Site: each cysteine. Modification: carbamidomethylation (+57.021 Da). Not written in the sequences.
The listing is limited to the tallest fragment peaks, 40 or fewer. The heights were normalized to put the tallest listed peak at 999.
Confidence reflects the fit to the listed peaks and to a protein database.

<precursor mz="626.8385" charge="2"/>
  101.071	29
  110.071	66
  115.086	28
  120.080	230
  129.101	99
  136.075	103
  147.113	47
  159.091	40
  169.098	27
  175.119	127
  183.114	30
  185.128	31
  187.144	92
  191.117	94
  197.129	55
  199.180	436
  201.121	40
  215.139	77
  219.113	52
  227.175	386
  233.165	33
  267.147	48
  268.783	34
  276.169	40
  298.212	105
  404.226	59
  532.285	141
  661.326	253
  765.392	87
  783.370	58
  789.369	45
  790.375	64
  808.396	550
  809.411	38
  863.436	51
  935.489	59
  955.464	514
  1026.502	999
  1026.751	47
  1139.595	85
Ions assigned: 175.119 -> y1 +R | 276.169 -> y2 +T | 404.226 -> y3 +Q | 532.285 -> y4 +Q | 661.326 -> y5 +E | 808.396 -> y6 +F | 955.464 -> y7 +F | 1026.502 -> y8 +A | 1139.595 -> y9 +L | 227.175 -> b2 +LL | 298.212 -> b3 +A | 199.180 -> a2 | 185.128 -> int(LA) | 191.117 -> int(AF-CO) | 219.113 -> int(AF) | 101.071 -> imm. Q | 120.080 -> imm. F
Proposed sequence: LLAFFEQQTR
Assignment confidence: 99%
Other contenders: none in contention
Chemical formula: C58H89N15O16; Theoretical neutral mass: 1251.6612 Da; Bonds covered: 9 of 9; Protein: Nucleoporin autopeptidase (TGME49_259640, A0A125YI50); Protein's organism: Toxoplasma gondii; Neutral mass: 1251.662 Da

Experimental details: Taxon: Toxoplasma gondii ME49. Recorded for this sample: strain: ME49; extract: in-gel tryptic digest. Digestion of the proteins employed trypsin. Tandem mass spectra were obtained on Orbitrap Eclipse.